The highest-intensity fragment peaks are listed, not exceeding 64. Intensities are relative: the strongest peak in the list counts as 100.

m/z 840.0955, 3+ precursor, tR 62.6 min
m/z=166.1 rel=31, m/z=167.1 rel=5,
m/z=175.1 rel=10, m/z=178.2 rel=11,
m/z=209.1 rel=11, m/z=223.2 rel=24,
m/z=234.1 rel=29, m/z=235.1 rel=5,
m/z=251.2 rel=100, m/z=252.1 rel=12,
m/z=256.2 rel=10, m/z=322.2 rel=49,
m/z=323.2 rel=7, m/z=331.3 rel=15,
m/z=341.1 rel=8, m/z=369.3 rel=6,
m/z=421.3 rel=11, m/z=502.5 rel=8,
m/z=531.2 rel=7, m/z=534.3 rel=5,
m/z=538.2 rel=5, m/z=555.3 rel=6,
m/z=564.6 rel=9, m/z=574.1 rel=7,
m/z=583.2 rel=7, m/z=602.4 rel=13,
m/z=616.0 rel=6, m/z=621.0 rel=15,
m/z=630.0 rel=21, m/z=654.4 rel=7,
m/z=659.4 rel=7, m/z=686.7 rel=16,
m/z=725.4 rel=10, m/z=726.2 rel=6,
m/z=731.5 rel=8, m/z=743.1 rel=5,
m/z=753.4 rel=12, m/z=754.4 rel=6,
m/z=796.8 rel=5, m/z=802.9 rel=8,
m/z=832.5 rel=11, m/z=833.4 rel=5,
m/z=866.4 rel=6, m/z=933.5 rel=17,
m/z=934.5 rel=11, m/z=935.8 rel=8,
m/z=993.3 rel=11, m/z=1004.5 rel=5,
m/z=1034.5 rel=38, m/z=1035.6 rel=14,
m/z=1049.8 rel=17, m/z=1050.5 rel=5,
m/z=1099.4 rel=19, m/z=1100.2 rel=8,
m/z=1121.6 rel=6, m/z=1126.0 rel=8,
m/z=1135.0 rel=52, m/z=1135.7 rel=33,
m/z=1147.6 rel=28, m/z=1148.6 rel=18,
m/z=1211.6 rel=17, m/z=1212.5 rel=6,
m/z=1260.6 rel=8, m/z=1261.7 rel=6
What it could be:
1. LHAVLDNCHPSAILTTTEAAEGVR, 99%
Chemical formula: C107H176N32O36S
Calculated mass: 2517.2646 Da
Error: +0.0 ppm
Neutral mass: 2517.265 Da
Assigned peaks: [(175.1, "y(1)"), (331.3, "y(3)"), (166.1, "y(3)++"), (531.2, "y(5)"), (602.4, "y(6)"), (731.5, "y(7)"), (832.5, "y(8)"), (933.5, "y(9)"), (1034.5, "y(10)"), (1147.6, "y(11)"), (1260.6, "y(12)"), (993.3, "y(19)++"), (1049.8, "y(20)++"), (1099.4, "y(21)++"), (1135.0, "y(22)++"), (251.2, "b(2)"), (322.2, "b(3)"), (421.3, "b(4)"), (534.3, "b(5)"), (866.4, "b(8)"), (502.5, "b(9)++"), (630.0, "b(12)++"), (686.7, "b(13)++"), (743.1, "b(14)++"), (256.2, "y(2)-H2O"), (621.0, "b(12)-H2O++"), (223.2, "a(2)"), (833.4, "y(8) isotope"), (934.5, "y(9) isotope"), (1035.6, "y(10) isotope"), (1148.6, "y(11) isotope"), (1261.7, "y(12) isotope")]

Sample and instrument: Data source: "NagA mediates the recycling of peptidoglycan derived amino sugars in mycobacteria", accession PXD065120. Species: Mycolicibacterium smegmatis. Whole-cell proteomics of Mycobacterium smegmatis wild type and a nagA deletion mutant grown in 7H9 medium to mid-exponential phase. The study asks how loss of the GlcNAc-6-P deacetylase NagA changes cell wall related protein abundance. Conditions of this sample: material: whole cells; medium: Middlebrook 7H9; time: mid-exponential phase (OD600 0.8); genotype: nagA deletion mutant. The digesting enzyme was trypsin. Instrument for these spectra: Orbitrap Fusion. Low-resolution MS/MS; allow 0.5 m/z on fragment masses.